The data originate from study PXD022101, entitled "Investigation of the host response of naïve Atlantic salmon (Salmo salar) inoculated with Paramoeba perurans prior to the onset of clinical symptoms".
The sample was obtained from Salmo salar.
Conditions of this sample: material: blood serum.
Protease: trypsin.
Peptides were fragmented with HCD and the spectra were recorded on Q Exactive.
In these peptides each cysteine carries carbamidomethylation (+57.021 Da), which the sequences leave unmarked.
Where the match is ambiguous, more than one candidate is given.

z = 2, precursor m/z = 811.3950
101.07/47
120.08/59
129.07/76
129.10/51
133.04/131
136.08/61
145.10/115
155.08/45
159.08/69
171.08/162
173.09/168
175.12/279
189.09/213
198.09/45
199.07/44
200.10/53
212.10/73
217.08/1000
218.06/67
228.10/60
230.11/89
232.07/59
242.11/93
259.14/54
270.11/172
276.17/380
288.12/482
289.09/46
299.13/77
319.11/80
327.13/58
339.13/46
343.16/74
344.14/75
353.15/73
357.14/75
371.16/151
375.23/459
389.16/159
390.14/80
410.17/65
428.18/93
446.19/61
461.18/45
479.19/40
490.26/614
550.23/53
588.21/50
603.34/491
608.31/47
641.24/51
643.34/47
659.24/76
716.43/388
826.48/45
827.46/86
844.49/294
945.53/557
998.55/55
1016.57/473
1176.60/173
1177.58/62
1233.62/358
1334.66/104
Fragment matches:
* 217.08 = b(2)
* 490.26 = y(4)
* 945.53 = y(8)
* 603.34 = y(5)
* 288.12 = b(3)
* 1016.57 = y(9)
* 375.23 = y(3)
* 716.43 = y(6)
* 276.17 = y(2)
* 1233.62 = y(11)
* 844.49 = y(7)
* 175.12 = y(1)
* 189.09 = a(2)
* 1176.60 = y(10)
* 270.11 = b(3)-H2O
* 173.09 = int AT
* 389.16 = b(4)
* 371.16 = b(4)-H2O
* 133.04 = immonium C(cam)
* 145.10 = int AT-CO
* 428.18 = b(5)-H2O
* 230.11 = int TQ
* 827.46 = y(7)-NH3
* 390.14 = int ATGC
* 319.11 = int TGC
* 659.24 = b(7)-H2O
* 212.10 = int TQ-H2O
* 159.08 = int TG
* 218.06 = int GC
* 446.19 = b(5)
* 232.07 = int CA
* 998.55 = y(9)-H2O
* 259.14 = y(2)-NH3
* 588.21 = b(6)-H2O
* 608.31 = y(11)-H2O++
* 101.07 = immonium Q
* 289.09 = int GCA
* 155.08 = int AT-H2O
* 826.48 = y(7)-H2O
* 199.07 = b(2)-H2O
Top hit: TDATGCATQIIDVTR - 99%
Chemical formula: C65H112N20O26S
Monoisotopic mass: 1620.7777 Da
Precursor error: -1.4 ppm
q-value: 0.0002
Source protein: Alpha-2-macroglobulin isoform X1 (LOC106612540, A0ABM3FAX4)
Position in protein: 296-310
Stretches of unproven order: T1-D2